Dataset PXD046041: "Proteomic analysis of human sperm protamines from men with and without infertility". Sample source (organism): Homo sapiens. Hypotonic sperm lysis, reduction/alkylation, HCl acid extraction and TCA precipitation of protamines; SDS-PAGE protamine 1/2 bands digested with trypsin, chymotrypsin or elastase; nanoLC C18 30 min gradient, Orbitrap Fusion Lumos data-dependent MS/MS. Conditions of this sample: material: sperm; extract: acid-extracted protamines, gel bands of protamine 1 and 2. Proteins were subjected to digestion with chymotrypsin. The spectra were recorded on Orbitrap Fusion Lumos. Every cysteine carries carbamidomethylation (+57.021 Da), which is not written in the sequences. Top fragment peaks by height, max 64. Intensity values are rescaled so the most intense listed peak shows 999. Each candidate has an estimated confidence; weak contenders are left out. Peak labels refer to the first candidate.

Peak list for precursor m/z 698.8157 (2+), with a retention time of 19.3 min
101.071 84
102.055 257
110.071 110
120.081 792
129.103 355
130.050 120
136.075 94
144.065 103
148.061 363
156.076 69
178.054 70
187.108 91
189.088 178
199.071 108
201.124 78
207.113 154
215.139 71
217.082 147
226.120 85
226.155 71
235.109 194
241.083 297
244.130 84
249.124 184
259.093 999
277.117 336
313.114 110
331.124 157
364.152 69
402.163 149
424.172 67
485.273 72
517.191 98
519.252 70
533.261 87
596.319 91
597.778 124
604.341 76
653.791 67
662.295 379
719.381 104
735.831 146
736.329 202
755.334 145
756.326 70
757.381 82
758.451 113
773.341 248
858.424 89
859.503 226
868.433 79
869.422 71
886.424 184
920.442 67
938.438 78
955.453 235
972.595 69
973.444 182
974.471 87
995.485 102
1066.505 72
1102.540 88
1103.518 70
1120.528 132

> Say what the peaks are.
259.09: y2-H2O | 120.08: immonium F | 148.06: y1 | 277.12: FE internal | 102.06: immonium E | 773.34: b7 | 955.45: b9-H2O | 235.11: SF internal | 249.12: FE-CO internal | 886.42: b8 | 189.09: a2 | 331.12: b3 | 207.11: SF-CO internal | 402.16: b4 | 217.08: b2 | 755.33: b7-H2O | 1120.53: b10 | 130.05: y1-H2O | 313.11: b3-H2O | 199.07: b2-H2O | 517.19: b5 | 244.13: DK internal | 101.07: immonium Q | 201.12: LS internal | 485.27: DKQL internal | 1066.51: y9 | 756.33: b7-NH3 | 364.15: SFE internal | 424.17: y3

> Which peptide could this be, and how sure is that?
DTNADKQLSFEE
ID confidence: 99%

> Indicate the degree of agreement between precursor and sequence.
The calculated m/z comes out at 698.8150, for an error of +1.0 ppm.